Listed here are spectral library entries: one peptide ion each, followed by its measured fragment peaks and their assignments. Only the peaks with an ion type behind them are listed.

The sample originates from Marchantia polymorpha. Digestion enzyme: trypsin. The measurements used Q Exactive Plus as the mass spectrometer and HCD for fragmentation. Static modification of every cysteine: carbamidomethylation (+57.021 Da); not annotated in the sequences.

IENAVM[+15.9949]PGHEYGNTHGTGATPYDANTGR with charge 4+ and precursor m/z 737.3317
110.071 [21] "imm. H"
175.118 [17] "y1"
186.087 [17] "int NA"
215.139 [100] "a2"
219.115 [13] "int VM[+15.9949]-CO"
243.134 [72] "b2"
247.111 [12] "int VM[+15.9949]"
285.155 [29] "int NAV"
315.128 [10] "int ENA"
357.177 [12] "b3"
432.190 [16] "int NAVM[+15.9949]"
447.211 [26] "y8 2+"
518.268 [32] "y5"
561.227 [10] "int PYDAN"
633.292 [31] "y6"
709.319 [11] "y14 2+"
758.330 [21] "y22 3+"
796.347 [15] "y7"
807.344 [28] "y23 3+"
840.369 [24] "y24 3+"
864.053 [12] "y25 3+"
893.406 [67] "y8"
902.057 [27] "y26 3+"
926.901 [15] "y18 2+"
945.076 [13] "y27 3+"
991.418 [13] "y19 2+"
994.455 [11] "y9"
1122.512 [15] "y11"
1136.998 [66] "y22 2+"
1210.506 [18] "y23 2+"
Confidence in the match: 99%